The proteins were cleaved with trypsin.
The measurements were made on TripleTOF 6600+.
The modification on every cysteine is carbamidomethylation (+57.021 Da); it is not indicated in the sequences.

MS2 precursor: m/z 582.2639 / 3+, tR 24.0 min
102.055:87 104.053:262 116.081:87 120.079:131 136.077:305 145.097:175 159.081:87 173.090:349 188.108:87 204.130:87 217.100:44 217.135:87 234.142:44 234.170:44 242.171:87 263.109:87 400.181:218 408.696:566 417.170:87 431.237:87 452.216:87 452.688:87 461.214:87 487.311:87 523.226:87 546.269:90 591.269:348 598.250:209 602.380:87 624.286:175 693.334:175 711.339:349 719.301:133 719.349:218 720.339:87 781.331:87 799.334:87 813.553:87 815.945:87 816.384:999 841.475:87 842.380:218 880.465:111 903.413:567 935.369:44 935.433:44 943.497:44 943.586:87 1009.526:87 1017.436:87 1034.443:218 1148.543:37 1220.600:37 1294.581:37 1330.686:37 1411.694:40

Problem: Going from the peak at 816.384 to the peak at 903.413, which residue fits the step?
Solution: Measured gap 87.029 versus residue mass 87.032: a match to serine (S).

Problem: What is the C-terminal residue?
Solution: Arginine, R.

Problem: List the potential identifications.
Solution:
1. TAFDYLMSPQCQQR	0.99

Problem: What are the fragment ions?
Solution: {"M immonium": 104.053, "F immonium": 120.079, "Y immonium": 136.077, "a(2)": 145.097, "b(2)": 173.090, "y(6)-NH3²⁺": 400.181, "y(6)²⁺": 408.696, "b(4)-H2O": 417.170, "y(3)": 431.237, "y(7)²⁺": 452.216, "int DYLM": 523.226, "y(4)": 591.269, "b(5)": 598.250, "b(6)-H2O": 693.334, "b(6)": 711.339, "y(6)": 816.384, "b(7)": 842.380, "y(7)": 903.413, "y(8)-NH3": 1017.436, "y(8)": 1034.443}